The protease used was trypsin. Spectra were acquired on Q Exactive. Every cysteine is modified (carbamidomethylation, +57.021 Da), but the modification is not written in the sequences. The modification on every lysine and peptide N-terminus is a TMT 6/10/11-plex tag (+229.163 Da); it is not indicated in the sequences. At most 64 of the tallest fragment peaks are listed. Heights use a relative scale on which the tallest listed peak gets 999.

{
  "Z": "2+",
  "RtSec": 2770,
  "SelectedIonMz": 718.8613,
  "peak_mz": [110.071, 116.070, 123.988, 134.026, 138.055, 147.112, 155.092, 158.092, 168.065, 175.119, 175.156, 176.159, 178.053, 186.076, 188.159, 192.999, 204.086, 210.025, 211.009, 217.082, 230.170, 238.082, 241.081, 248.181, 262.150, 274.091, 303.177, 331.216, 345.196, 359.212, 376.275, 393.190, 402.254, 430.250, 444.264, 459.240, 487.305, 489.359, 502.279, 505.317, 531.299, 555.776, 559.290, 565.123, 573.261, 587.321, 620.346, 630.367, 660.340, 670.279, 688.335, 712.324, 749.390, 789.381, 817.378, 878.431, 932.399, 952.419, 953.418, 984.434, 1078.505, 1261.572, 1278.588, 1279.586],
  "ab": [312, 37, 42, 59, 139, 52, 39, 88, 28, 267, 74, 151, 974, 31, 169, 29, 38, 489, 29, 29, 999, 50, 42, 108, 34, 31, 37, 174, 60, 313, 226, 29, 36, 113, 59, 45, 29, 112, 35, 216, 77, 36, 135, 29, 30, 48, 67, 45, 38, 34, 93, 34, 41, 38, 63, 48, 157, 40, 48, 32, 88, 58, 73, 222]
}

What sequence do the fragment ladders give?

Precursor m/z 718.8613, charge 2+, neutral mass 1435.708 Da.

In the y series, reading runs from the C-terminus and begins at water plus a proton (19.018):
y1 376.275: +357.257 = K(+229.16)
y2 505.317: +129.042 = E
y3 620.346: +115.029 = D
y4 749.390: +129.044 = E
y5 878.431: +129.041 = E
y7 1078.505: +200.074 = possibly A + E (order not shown)
MH+ exceeds the last y ion by 358.21, corresponding to E with the terminal +229.16

b ladder from the N-terminus, baseline proton = 1.007:
b1 359.212: +358.205 = E with the terminal +229.16
b2 430.250: +71.038 = A
b3 559.290: +129.040 = E
b4 688.335: +129.045 = E
b5 817.378: +129.043 = E
b6 932.399: +115.021 = D
Beyond the last b ion, up to the whole peptide (MH+, less water): 486.31 = possibly E + K(+229.16) (order not shown)

The matched peptide is EAEEEDEK, calculated mass 1435.708 Da.

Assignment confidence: near certain
Marked peaks: 230.170 is cleaved tag, 331.216 is a1, 359.212 is b1, 376.275 is y1, 402.254 is a2, 430.250 is b2, 487.305 is y2-H2O, 505.317 is y2, 531.299 is a3, 559.290 is b3, 620.346 is y3, 660.340 is a4, 688.335 is b4, 749.390 is y4, 789.381 is a5, 817.378 is b5, 878.431 is y5, 932.399 is b6, 1078.505 is y7